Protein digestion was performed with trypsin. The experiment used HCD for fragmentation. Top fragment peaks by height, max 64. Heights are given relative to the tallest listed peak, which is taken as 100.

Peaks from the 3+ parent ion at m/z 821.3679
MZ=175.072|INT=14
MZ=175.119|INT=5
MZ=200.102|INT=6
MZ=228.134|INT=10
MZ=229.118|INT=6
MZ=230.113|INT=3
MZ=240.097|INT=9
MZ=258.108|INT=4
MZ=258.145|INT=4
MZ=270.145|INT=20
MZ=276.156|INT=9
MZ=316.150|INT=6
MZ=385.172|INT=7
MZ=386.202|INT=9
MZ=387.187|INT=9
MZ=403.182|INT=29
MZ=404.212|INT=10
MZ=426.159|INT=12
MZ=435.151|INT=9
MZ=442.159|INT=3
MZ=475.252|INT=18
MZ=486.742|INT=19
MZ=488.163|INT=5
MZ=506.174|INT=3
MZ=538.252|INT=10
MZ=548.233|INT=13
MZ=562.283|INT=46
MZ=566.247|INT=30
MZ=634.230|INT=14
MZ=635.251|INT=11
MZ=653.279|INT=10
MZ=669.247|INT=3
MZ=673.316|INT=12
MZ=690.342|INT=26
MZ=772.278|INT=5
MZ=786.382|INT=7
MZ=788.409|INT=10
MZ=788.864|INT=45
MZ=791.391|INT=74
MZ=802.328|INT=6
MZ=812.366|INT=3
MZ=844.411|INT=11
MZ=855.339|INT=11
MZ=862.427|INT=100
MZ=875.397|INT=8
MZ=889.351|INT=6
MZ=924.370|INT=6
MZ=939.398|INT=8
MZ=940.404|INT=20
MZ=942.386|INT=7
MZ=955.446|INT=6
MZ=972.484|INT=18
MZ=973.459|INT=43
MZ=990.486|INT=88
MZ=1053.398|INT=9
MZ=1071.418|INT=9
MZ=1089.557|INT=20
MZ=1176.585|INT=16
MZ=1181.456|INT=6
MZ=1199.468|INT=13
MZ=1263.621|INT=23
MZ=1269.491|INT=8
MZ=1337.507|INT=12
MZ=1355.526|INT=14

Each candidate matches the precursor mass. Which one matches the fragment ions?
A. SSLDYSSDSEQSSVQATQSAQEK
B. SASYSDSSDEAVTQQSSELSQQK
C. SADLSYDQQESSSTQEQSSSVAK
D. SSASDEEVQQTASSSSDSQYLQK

The answer is A, SSLDYSSDSEQSSVQATQSAQEK.

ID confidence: very strong
Matched peaks:
276.156	y2 +EK
404.212	y3 +Q
475.252	y4 +A
562.283	y5 +S
690.342	y6 +Q
791.391	y7 +T
862.427	y8 +A
990.486	y9 +Q
1089.557	y10 +V
1176.585	y11 +S
1263.621	y12 +S
175.072	b2 +SS
403.182	b4 +LD
566.247	b5 +Y
653.279	b6 +S
855.339	b8 +SD
1071.418	b10 +SE
1199.468	b11 +Q
258.145	y2-H2O
386.202	y3-H2O
387.187	y3-NH3
673.316	y6-NH3
844.411	y8-H2O
972.484	y9-H2O
973.459	y9-NH3
486.742	y9-H2O++
270.145	b3-H2O
385.172	b4-H2O
548.233	b5-H2O
1053.398	b10-H2O
1181.456	b11-H2O
1355.526	b13-H2O
538.252	a5
200.102	QA internal
228.134	VQ internal
229.118	LD internal
230.113	TQ internal
240.097	EQ-H2O internal
258.108	EQ internal
316.150	SLD internal